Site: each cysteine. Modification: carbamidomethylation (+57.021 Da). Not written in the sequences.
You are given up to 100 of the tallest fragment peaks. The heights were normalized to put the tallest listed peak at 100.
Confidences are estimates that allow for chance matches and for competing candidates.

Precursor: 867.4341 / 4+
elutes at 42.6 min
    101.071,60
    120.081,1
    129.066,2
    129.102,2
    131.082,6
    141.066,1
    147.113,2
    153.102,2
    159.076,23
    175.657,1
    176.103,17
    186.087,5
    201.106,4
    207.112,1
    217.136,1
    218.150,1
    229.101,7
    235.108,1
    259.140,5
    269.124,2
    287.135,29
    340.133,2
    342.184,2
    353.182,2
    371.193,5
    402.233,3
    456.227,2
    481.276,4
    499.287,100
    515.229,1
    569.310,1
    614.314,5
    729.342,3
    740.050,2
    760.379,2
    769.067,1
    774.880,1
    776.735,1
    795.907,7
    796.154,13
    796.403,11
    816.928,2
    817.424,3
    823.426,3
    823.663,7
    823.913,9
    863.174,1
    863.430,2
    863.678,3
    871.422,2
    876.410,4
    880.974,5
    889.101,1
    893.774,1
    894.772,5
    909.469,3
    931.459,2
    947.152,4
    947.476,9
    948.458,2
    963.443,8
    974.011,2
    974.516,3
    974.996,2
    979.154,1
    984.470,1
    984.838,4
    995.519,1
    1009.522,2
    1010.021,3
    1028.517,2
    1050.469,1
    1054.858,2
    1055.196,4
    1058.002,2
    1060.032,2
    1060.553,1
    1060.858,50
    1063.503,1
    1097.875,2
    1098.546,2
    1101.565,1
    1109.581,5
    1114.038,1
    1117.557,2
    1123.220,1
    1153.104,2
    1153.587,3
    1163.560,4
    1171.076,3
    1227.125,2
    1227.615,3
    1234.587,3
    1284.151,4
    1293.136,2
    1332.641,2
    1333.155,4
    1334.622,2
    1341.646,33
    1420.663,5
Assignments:
m/z 147.11: y1
m/z 218.15: y2
m/z 402.23: y4
m/z 499.29: y5
m/z 614.31: y6
m/z 729.34: y7
m/z 876.41: y8
m/z 963.44: y9
m/z 1163.56: y11
m/z 1420.66: y14
m/z 774.88: y15++
m/z 974.52: y19++
m/z 947.15: y26+++
m/z 984.84: y27+++
m/z 1028.52: y28+++
m/z 1060.86: y29+++
m/z 795.91: y29++++
m/z 159.08: b2
m/z 287.14: b3
m/z 515.23: b5
m/z 1234.59: b11
m/z 1054.86: b29+++
m/z 129.10: y1-H2O
m/z 481.28: y5-H2O
m/z 141.07: b2-H2O
m/z 269.12: b3-H2O
m/z 131.08: a2
m/z 259.14: a3
m/z 863.17: prec-NH3++++
m/z 186.09: int(GQ)
m/z 201.11: int(PM-CO)
m/z 207.11: int(SF-CO)
m/z 229.10: int(PM)
m/z 235.11: int(SF)
m/z 342.18: int(PMI)
m/z 353.18: int(PPSA)
m/z 456.23: int(PMIN)
m/z 569.31: int(PMINL)
m/z 101.07: Imm-Q
m/z 120.08: Imm-F
m/z 796.15: y29++++ M+1
m/z 796.40: y29++++ M+2
m/z 863.43: prec-NH3++++ M+1
m/z 863.68: prec-NH3++++ M+2
m/z 1055.20: b29+++ M+1
Possible sequences:
  TGQPMINLYTDRETGKLKGEATVSFDDPPSAK - 99%
Modifications: none | Chemical formula: C150H240N40O52S | Precursor mass error: -0.4 ppm | Explained intensity: 69% | Bond coverage: 19 of 31 | Precursor neutral mass: 3465.707 Da | Order taken from the database: T1-G2, N7-D11, R12-E13, T14-L17, G19-A21, T22-V23

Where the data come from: This sample is of Homo sapiens origin. Recorded for this sample: strain: HEK293T; medium: DMEM with 10% fetal calf serum and 2 mM glutamine; method: Q Exactive, HCD, label-free. The protease here was trypsin. Fragmentation | HCD.